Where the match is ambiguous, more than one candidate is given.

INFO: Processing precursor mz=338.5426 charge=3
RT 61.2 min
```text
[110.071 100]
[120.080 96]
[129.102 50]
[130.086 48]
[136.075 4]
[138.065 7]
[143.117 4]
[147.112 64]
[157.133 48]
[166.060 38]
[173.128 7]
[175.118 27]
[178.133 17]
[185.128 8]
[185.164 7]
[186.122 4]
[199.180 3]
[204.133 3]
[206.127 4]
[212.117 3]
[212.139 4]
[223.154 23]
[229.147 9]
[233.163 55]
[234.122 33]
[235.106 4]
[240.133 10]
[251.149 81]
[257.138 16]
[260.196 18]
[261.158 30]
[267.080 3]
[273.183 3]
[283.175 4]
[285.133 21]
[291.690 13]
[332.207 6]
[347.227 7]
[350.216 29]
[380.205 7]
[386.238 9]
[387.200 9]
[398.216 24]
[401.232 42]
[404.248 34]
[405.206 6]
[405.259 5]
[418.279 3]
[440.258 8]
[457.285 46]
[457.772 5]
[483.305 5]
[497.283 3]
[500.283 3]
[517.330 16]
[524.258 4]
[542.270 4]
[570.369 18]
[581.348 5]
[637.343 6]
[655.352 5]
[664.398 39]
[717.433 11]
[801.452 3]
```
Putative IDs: {"VLHFIGSIK": "99%"}
Modified residues: none; Explained intensity: 67%; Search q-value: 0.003; Residues whose order the peaks leave open: none
Annotation: 110.071: imm(H), 120.080: imm(F), 251.149: internal LH, 147.112: y1, 233.163: internal FI-CO, 129.102: y1-H2O, 130.086: y1-NH3, 401.232: y7^2, 664.398: y6, 404.248: y4, 261.158: internal FI, 350.216: b3, 398.216: internal LHF, 223.154: internal LH-CO, 285.133: internal HF, 260.196: y2, 257.138: internal HF-CO, 517.330: y5, 386.238: y4-H2O, 347.227: y3, 185.164: a2, 332.207: b3-H2O, 457.772: y8^2, 497.283: b4, 801.452: y7

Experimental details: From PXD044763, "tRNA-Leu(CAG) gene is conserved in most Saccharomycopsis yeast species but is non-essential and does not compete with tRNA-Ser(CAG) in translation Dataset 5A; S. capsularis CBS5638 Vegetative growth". The biological source of the sample is Saccharomycopsis capsularis. Cells scraped from YPD agar; Preomics iST lysis, LysC/trypsin digestion, with or without iST column fractionation; C18 nanoLC (60 or 180 min gradient) on Q Exactive, data-dependent top-12 HCD. Conditions of this sample: strain: CBS5638; material: cells; time: 3 days (vegetative growth); medium: YPD agar. The peptides come from proteins digested with trypsin. Setup: Q Exactive, HCD.